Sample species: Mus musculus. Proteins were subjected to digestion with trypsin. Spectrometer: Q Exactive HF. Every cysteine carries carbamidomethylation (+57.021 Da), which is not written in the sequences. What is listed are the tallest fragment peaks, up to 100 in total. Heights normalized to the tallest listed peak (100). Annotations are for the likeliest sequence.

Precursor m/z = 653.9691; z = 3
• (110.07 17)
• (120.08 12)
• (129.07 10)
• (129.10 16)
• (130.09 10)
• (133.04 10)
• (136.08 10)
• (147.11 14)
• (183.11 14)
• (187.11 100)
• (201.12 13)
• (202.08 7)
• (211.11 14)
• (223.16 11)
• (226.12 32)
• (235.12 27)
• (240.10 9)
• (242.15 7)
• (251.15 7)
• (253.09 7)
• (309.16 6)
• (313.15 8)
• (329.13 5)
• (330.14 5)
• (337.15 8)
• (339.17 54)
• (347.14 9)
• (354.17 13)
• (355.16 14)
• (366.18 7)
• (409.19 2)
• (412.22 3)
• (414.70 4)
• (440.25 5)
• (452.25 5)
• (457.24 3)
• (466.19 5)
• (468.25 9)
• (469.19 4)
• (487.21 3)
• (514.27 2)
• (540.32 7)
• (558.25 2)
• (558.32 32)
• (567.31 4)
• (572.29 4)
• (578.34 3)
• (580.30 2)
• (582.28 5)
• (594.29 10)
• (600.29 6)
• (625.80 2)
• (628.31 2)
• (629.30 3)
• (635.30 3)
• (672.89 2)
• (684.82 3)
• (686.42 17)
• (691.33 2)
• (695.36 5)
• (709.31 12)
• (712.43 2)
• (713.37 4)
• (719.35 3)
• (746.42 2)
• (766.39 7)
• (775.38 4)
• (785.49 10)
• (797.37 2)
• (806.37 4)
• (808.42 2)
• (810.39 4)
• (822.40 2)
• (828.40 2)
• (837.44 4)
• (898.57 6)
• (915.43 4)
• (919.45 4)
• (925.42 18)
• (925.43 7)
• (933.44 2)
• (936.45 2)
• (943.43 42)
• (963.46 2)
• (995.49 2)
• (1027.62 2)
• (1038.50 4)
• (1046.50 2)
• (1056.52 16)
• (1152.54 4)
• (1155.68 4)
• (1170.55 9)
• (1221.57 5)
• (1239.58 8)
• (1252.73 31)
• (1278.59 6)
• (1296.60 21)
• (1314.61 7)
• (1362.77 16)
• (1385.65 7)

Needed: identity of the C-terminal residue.
Alanine (A)

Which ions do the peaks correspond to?
187.11 -> y2, 943.43 -> b8, 235.12 -> b2, 1296.60 -> b12-H2O, 925.42 -> b8-H2O, 110.07 -> imm H, 1056.52 -> b9, 354.17 -> b3-H2O, 133.04 -> imm C(cam), 347.14 -> y3, 1170.55 -> b10, 1239.58 -> b11-H2O, 1385.65 -> b13, 1314.61 -> b12, 366.18 -> int HDI, 600.29 -> b5, 329.13 -> y3-H2O, 582.28 -> b5-H2O, 330.14 -> int NSGA, 695.36 -> b6-H2O, 1038.50 -> b9-H2O, 1152.54 -> b10-H2O, 469.19 -> b4-H2O, 713.37 -> b6, 915.43 -> a8, 572.29 -> a5, 810.39 -> b7-H2O, 414.70 -> b7++, 487.21 -> b4, 629.30 -> b11++, 684.82 -> b13-NH3++, 828.40 -> b7

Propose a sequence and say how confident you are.
HPHDIIDDINSGAVECPA (firm, 99%)

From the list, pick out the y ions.
y2 and y3.

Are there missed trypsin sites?
Zero missed sites.

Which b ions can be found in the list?
b2, b4, b5, b6, b7, b8, b9, b10, b11, b12 and b13.

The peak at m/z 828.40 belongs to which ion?
m/z 828.40 is due to b7, that is, the first 7 residues (HPHDIID), charge 1+.